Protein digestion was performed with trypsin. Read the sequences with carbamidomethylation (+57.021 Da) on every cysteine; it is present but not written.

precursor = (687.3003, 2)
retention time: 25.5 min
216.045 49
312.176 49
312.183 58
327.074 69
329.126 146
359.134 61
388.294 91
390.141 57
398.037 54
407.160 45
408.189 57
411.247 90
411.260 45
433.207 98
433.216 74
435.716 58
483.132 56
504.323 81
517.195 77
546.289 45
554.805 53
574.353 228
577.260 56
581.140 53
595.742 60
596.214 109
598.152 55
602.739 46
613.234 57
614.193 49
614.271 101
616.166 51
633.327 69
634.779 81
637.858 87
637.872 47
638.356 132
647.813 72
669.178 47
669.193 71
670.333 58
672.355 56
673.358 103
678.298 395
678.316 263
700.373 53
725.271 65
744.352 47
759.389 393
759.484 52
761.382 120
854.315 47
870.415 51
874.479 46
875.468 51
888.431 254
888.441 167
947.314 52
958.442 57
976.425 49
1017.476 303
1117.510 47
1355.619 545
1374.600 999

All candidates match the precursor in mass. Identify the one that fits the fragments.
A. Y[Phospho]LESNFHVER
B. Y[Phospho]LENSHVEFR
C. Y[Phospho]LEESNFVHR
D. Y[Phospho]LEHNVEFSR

The answer is C. Compare the matched b and y ions: 2 for A, 2 for B, 6 for C and 2 for D.

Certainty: confident
Matched peaks: a_1 at 216.045, y_2 at 312.176, a_2 at 329.126, y_3 at 411.247, y_7-H2O 2+ at 435.716, y_5 at 672.355, precursor-H2O 2+ at 678.298, y_6 at 759.389, y_7-H2O at 870.415, y_7 at 888.431, y_8 at 1017.476